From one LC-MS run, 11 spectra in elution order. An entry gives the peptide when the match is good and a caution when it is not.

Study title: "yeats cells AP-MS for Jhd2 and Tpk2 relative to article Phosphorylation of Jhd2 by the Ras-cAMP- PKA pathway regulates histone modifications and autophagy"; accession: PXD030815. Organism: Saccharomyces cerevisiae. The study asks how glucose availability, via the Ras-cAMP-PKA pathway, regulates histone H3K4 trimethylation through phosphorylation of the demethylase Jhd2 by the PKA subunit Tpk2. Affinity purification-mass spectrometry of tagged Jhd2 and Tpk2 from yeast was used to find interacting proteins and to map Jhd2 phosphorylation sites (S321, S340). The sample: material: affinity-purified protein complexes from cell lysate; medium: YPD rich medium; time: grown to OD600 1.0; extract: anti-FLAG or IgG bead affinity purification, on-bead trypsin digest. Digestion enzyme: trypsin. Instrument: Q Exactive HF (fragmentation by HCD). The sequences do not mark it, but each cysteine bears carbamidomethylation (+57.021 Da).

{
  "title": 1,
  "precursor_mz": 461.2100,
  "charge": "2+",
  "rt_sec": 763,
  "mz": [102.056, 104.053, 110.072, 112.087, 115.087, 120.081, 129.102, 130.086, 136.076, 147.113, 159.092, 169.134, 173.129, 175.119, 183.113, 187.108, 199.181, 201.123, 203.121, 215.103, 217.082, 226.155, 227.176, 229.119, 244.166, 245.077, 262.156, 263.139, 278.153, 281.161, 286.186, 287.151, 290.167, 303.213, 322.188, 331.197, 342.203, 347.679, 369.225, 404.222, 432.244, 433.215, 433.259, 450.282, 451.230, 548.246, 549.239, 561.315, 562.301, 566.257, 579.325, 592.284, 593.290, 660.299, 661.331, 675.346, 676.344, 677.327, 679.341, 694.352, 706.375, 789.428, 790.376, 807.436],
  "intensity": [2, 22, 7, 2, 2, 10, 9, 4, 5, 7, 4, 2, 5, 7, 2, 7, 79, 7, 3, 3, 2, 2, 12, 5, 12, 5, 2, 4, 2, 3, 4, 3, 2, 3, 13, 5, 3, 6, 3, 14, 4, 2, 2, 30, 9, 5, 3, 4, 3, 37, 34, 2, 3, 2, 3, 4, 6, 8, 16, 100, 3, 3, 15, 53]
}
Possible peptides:
1) MN[Deamidated]GWTSPK [probable, 90%]
Fragment annotation: 104.053 [imm(M)] | 129.102 [y1-H2O] | 130.086 [y1-NH3] | 147.113 [y1] | 159.092 [imm(W)] | 226.155 [y2-H2O] | 244.166 [y2] | 331.197 [y3] | 432.244 [y4] | 675.346 [y6] | 790.376 [y7]

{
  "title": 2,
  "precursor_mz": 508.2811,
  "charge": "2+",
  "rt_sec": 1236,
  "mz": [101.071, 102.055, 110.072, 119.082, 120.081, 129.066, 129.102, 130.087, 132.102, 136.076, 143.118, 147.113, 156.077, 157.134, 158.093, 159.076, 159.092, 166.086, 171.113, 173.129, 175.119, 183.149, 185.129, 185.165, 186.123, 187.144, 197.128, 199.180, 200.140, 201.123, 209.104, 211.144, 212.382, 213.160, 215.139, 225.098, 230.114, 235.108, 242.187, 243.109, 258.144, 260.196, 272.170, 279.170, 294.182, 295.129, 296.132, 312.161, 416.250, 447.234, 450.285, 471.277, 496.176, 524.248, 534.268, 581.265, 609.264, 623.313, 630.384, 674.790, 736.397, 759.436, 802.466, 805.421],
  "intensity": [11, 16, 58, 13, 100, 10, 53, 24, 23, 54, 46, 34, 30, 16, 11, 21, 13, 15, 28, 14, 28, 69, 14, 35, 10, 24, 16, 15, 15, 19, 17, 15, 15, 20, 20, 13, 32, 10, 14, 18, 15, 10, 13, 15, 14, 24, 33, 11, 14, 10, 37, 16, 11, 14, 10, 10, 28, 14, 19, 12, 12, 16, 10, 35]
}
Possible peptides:
1) PISALSGGWK [favoured, 65%]
Fragment annotation: 129.102 [y1-H2O] | 130.087 [y1-NH3] | 147.113 [y1] | 159.092 [imm(W)] | 183.149 [a2] | 211.144 [b2] | 447.234 [y4] | 534.268 [y5] | 805.421 [y8]

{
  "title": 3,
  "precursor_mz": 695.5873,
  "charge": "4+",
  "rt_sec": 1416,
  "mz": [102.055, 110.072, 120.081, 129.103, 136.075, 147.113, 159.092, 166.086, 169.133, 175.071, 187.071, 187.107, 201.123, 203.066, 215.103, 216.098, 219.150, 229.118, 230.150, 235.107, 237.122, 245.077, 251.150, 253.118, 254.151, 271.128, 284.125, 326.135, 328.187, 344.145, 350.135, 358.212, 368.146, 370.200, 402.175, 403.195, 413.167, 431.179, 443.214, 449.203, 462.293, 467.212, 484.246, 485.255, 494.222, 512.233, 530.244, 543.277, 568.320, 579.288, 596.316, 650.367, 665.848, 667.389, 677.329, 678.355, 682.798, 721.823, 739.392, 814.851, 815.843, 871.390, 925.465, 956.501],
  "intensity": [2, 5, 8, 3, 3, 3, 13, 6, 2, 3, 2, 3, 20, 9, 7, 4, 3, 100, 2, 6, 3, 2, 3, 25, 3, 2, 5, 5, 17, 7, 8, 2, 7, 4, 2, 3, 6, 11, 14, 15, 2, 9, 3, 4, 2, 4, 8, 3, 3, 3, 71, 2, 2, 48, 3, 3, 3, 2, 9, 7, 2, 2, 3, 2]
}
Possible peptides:
1) TYHSPRPGDDSTQEGILWPVHCVK [probable, 90%]
Fragment annotation: 102.055 [imm(E)] | 110.072 [imm(H)] | 129.103 [y1-H2O] | 136.075 [imm(Y)] | 147.113 [y1] | 159.092 [imm(W)] | 237.122 [a2] | 370.200 [y6^2+] | 402.175 [b3] | 494.222 [PVHC internal] | 543.277 [y4] | 596.316 [y10-NH3^2+] | 721.823 [b13^2+] | 739.392 [y6] | 814.851 [b15^2+] | 871.390 [b16^2+] | 925.465 [y7]

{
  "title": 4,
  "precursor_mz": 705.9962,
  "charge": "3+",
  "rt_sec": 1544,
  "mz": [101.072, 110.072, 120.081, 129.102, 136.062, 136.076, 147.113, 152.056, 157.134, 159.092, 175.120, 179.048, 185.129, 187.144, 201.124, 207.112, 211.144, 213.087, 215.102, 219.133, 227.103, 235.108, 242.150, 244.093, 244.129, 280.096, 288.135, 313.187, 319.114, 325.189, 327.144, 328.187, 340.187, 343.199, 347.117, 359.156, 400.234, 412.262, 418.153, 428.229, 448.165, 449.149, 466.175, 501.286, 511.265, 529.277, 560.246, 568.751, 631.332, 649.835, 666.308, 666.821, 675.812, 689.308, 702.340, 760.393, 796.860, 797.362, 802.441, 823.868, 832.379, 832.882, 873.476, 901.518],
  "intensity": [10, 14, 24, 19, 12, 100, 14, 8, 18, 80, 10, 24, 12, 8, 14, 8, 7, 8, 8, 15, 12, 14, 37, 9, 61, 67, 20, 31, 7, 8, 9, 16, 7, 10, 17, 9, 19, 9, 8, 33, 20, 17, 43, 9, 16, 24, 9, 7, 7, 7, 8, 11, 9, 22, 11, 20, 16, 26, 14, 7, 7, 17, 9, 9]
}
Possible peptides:
1) GHSHIVQDCTLTADGAYALS [uncertain, 60%]
Fragment annotation: 101.072 [imm(Q)] | 110.072 [imm(H)] | 136.076 [imm(Y)] | 201.124 [y2-H2O] | 219.133 [y2] | 631.332 [b6] | 666.308 [b12-H2O^2+] | 796.860 [b15^2+] | 797.362 [b15^2+ isotope] | 823.868 [b16-NH3^2+] | 832.379 [b16^2+]

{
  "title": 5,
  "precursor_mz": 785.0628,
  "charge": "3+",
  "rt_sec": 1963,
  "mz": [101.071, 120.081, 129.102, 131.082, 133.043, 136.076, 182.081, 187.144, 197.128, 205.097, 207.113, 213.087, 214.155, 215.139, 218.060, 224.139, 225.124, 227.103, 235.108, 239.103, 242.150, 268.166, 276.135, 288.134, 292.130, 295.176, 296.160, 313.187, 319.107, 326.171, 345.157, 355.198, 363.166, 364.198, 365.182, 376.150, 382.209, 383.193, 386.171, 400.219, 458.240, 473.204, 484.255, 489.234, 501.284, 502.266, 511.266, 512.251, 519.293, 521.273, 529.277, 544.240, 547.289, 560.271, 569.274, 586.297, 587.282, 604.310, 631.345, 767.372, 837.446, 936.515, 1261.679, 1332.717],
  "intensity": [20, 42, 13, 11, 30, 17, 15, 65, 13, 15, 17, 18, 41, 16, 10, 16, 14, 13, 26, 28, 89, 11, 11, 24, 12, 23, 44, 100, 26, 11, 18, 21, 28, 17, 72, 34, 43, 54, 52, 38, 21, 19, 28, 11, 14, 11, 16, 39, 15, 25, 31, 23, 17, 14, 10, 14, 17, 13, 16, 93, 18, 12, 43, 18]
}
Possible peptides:
1) TLCGTPDYIAPEVVSTKPYNK [probable, 90%]
Fragment annotation: 129.102 [y1-H2O] | 131.082 [y2^2+] | 133.043 [imm(C(cam))] | 136.076 [imm(Y)] | 187.144 [a2] | 197.128 [b2-H2O] | 215.139 [b2] | 521.273 [y4] | 631.345 [y11^2+] | 837.446 [y7] | 936.515 [y8] | 1261.679 [y11] | 1332.717 [y12]

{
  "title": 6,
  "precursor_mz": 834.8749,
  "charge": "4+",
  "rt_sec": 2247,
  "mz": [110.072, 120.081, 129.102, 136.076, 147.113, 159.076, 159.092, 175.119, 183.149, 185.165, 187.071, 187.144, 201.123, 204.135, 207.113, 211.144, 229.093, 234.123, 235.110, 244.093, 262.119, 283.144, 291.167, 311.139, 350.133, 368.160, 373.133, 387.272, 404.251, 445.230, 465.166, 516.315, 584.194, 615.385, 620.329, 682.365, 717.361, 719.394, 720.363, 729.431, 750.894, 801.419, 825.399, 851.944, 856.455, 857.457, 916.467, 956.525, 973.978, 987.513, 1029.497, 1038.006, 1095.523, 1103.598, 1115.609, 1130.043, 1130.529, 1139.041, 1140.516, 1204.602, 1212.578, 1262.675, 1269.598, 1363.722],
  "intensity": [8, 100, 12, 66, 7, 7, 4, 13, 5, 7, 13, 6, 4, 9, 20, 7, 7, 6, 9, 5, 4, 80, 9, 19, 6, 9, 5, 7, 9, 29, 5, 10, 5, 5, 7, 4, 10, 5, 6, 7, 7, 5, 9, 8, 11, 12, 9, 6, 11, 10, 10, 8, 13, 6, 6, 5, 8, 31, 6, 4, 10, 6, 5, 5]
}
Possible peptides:
1) FYGEDANNFSDQDETTHTFKEENVELVR with an M+2 precursor [probable, 90%]
2) FYGEDAN[Deamidated]NFSDQDETTHTFKEENVELVR with an M+1 precursor [outside chance, 5%]
Fragment annotation for the leading candidate: 110.072 [imm(H)] | 120.081 [imm(F)] | 136.076 [imm(Y)] | 159.076 [GE-CO internal] | 175.119 [y1] | 187.071 [GE internal] | 207.113 [FS-CO internal] | 229.093 [NN internal] | 234.123 [NF-CO internal] | 235.110 [FS internal] | 244.093 [DQ internal] | 262.119 [NF internal] | 283.144 [a2] | 311.139 [b2] | 350.133 [YGE internal] | 368.160 [b3] | 373.133 [QDE internal] | 387.272 [y3] | 465.166 [YGED internal] | 516.315 [y4] | 615.385 [y5] | 682.365 [y11^2+] | 729.431 [y6] | 750.894 [y12^2+] | 801.419 [y13^2+] | 851.944 [y14^2+] | 916.467 [y15^2+] | 973.978 [y16^2+] | 987.513 [y8] | 1029.497 [y17-NH3^2+] | 1038.006 [y17^2+] | 1095.523 [y18^2+] | 1115.609 [y9] | 1130.043 [y19-H2O^2+] | 1130.529 [y19-NH3^2+] | 1139.041 [y19^2+] | 1212.578 [y20^2+] | 1262.675 [y10] | 1269.598 [y21^2+] | 1363.722 [y11]

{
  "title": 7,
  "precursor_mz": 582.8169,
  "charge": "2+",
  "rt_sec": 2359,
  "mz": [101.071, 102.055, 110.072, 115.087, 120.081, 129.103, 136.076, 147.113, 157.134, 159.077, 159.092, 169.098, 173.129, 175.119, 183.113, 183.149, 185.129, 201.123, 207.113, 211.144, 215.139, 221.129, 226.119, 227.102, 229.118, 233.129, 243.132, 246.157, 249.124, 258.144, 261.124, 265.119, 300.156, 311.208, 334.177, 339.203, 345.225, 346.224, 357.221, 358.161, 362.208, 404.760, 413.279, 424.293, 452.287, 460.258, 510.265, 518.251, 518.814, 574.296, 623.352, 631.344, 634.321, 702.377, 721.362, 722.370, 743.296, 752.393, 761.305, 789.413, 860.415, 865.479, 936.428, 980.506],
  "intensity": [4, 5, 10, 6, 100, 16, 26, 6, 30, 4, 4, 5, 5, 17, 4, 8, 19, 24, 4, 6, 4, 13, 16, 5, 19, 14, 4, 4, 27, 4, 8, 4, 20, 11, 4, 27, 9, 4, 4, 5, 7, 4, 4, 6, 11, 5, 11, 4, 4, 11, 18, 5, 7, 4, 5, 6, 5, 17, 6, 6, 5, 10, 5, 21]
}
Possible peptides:
1) ALDLEIATYR [secure, 98%]
Fragment annotation: 102.055 [imm(E)] | 136.076 [imm(Y)] | 157.134 [a2] | 175.119 [y1] | 185.129 [b2] | 300.156 [b3] | 358.161 [DLE internal] | 510.265 [y4] | 623.352 [y5] | 752.393 [y6] | 865.479 [y7] | 980.506 [y8]

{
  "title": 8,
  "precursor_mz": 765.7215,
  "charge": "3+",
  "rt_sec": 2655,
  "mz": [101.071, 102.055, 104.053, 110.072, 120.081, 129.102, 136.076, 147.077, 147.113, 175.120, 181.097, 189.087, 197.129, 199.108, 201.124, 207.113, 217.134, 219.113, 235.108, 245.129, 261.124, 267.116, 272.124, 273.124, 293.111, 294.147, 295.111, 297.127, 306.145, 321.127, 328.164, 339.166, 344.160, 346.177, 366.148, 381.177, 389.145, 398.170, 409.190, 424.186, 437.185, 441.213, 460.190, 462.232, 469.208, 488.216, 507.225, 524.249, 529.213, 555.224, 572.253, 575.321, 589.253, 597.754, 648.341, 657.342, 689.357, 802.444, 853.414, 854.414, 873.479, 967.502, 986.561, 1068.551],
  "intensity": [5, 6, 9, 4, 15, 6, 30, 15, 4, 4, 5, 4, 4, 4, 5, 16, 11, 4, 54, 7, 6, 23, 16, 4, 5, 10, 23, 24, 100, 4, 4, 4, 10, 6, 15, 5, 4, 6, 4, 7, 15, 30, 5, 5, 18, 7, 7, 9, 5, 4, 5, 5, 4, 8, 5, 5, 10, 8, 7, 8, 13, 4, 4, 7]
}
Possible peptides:
1) QINHQGEEEELIALNLSEAR with an M+2 precursor [probable, 90%]
Fragment annotation: 101.071 [a1] | 102.055 [imm(E)] | 110.072 [imm(H)] | 175.120 [y1] | 339.166 [b3-NH3] | 462.232 [y4] | 575.321 [y5] | 597.754 [b10^2+] | 689.357 [y6] | 802.444 [y7] | 873.479 [y8] | 986.561 [y9]

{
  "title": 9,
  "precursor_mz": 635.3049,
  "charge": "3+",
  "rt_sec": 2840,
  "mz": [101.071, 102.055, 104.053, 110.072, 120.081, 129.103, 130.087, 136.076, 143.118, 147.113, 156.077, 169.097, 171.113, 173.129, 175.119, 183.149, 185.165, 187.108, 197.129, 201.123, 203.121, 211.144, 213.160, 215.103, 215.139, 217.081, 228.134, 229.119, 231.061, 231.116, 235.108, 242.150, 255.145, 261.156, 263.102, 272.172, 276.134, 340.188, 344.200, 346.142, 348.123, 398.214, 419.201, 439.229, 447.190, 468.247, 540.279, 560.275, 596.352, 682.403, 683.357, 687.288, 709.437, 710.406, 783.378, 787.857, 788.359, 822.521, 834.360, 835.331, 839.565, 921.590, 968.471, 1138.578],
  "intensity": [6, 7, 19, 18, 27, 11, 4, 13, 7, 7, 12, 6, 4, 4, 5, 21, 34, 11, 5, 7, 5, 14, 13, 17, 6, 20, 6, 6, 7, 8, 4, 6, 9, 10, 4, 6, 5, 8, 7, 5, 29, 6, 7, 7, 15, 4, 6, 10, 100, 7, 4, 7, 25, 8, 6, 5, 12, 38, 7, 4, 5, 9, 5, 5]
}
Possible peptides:
1) VDIPLEQCLFCEHNK with an M+2 precursor [probable, 95%]
Fragment annotation: 101.071 [imm(Q)] | 102.055 [imm(E)] | 110.072 [imm(H)] | 120.081 [imm(F)] | 129.103 [y1-H2O] | 130.087 [y1-NH3] | 147.113 [y1] | 187.108 [a2] | 215.103 [b2] | 261.156 [y2] | 398.214 [y3] | 687.288 [y5] | 787.857 [y12^2+] | 788.359 [y12^2+ isotope] | 834.360 [y6]

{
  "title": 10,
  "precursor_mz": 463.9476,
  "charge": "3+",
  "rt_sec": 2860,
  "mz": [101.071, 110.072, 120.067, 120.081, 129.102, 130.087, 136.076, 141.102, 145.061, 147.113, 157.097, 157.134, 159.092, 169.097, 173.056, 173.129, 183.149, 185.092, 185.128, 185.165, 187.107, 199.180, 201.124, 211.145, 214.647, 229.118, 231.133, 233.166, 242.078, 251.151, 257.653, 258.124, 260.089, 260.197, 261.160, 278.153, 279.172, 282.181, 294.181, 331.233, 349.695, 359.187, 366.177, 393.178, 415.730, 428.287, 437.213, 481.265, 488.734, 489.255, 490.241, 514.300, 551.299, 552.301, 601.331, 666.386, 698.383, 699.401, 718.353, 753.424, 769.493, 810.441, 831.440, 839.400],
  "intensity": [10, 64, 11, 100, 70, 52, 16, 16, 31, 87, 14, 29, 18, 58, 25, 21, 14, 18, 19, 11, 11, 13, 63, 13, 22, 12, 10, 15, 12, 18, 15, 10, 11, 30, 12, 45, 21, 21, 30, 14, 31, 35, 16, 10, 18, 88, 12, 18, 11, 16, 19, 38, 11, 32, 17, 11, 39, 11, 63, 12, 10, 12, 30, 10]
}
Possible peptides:
1) QQLHLDLLPAIK with an M+1 precursor [probable, 90%]
Fragment annotation: 101.071 [a1] | 110.072 [imm(H)] | 129.102 [y1-H2O] | 130.087 [y1-NH3] | 147.113 [y1] | 214.647 [y4^2+] | 260.197 [y2] | 282.181 [LPA internal] | 331.233 [y3] | 359.187 [b6-H2O^2+] | 366.177 [HLD internal] | 415.730 [b7-H2O^2+] | 428.287 [y4] | 489.255 [b4-H2O] | 490.241 [b4-NH3] | 718.353 [b6-NH3] | 831.440 [b7-NH3]

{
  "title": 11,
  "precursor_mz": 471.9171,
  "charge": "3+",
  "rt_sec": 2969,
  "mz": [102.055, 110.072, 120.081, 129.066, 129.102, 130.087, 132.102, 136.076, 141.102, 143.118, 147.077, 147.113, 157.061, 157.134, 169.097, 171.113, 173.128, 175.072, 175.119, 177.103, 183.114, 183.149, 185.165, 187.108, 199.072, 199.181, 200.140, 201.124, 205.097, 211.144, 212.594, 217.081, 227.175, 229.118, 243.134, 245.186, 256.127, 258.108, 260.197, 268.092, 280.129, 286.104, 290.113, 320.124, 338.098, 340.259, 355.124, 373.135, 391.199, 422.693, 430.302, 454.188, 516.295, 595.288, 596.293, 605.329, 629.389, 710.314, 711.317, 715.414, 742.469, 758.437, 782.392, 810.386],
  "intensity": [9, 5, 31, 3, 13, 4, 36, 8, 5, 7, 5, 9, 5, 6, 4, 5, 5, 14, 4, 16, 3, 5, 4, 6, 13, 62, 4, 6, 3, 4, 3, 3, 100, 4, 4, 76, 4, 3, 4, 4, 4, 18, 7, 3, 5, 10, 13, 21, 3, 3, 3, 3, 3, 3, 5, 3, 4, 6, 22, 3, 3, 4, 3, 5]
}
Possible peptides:
1) GFGIDEHIDLGIK [uncertain, 50%]
Fragment annotation: 102.055 [imm(E)] | 110.072 [imm(H)] | 120.081 [imm(F)] | 129.102 [y1-H2O] | 130.087 [y1-NH3] | 147.113 [y1] | 177.103 [a2] | 205.097 [b2] | 260.197 [y2] | 430.302 [y4] | 605.329 [y11^2+]